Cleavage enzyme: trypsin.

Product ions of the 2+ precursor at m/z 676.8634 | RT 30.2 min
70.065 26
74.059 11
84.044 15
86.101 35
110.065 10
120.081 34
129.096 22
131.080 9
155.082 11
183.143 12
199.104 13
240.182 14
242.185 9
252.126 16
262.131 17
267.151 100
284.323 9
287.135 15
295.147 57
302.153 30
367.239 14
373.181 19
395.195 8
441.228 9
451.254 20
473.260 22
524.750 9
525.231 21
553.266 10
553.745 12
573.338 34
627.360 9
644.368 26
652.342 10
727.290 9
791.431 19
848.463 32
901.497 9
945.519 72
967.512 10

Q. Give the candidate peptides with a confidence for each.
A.
#1 FFIPGFAPLTSR	90%

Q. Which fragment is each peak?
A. 70.065 = immonium P, 74.059 = immonium T, 120.081 = immonium F, 155.082 = int(PG), 267.151 = a2, 295.147 = b2, 302.153 = int(PGF), 373.181 = int(PGFA), 473.260 = y9^2+, 573.338 = y5, 627.360 = y6-NH3, 644.368 = y6, 791.431 = y7, 848.463 = y8, 945.519 = y9

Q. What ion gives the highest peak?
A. The ion a2 accounts for m/z 267.151: the first 2 residues (FF), charge 1+, minus CO.

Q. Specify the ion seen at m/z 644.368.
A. That peak, m/z 644.368, is y6: the last 6 residues (APLTSR), charge 1+.

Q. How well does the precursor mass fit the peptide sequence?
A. The m/z calculates to 676.8717, so the error is -12.3 ppm.